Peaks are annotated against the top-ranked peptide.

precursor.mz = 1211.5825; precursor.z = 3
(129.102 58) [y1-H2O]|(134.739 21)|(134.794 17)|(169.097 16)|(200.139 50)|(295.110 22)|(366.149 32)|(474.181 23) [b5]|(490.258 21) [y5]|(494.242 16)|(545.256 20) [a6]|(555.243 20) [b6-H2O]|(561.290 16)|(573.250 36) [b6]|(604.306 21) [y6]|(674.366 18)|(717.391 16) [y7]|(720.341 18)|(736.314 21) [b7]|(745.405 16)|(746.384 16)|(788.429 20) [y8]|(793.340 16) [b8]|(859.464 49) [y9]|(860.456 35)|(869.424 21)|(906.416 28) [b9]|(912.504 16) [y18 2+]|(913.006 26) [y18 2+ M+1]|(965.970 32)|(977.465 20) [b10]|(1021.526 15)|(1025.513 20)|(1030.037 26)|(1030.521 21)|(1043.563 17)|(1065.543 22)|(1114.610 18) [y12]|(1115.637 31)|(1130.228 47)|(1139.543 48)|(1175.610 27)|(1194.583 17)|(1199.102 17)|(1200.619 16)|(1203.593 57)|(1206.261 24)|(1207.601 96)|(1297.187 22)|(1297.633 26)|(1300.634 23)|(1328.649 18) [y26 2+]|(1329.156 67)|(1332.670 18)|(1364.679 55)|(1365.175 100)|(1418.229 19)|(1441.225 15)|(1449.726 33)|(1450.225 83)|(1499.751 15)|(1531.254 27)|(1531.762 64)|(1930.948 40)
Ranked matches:
#1 ASGEEVYGLAGGEPEM[Oxidation]DTPENIKQAAIAALNNGATK (prob. 0.90)
Modified residues: oxidation on M16 | Formula: C153H246N42O58S | Calculated monoisotopic mass: 3631.7312 Da | Mass error: -1.5 ppm | Protein: Aminotransferase (Amuc_1589, B2ULM2) | Residues: 28-63 | Neutral mass: 3631.726 Da | Order not shown by the fragments: A1-E5, G11-T18, P19-Q24, A25-I27, N32-K36

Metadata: The sample under study is from Akkermansia muciniphila ATCC BAA-835. The sample: strain: MucT (ATCC BAA-835); material: cells; medium: basal medium; treatment: vehicle control; time: 21 h. Proteins were digested with trypsin. The instrument in this experiment was Orbitrap Exploris 480; ions were fragmented by HCD.